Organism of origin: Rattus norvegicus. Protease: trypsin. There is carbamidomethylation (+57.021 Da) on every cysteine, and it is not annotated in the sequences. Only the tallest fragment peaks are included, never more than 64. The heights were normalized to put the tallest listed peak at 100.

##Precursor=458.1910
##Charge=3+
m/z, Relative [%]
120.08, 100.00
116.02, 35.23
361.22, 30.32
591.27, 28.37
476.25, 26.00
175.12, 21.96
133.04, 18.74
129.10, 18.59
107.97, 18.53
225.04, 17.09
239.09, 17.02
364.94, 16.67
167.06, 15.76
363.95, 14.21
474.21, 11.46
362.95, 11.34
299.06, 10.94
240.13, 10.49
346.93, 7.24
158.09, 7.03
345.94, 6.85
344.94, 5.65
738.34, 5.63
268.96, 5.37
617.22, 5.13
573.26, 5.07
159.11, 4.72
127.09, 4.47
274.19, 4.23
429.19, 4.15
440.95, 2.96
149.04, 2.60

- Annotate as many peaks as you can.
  {"immonium F": 120.08, "immonium C(cam)": 133.04, "y1-NH3": 158.09, "y1": 175.12, "b2-H2O": 240.13, "y2": 274.19, "y3": 361.22, "y4": 476.25, "y5-H2O": 573.26, "y5": 591.27, "b5-H2O": 617.22, "y6": 738.34}

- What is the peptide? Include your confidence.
  EKGCCFDDSVR, confident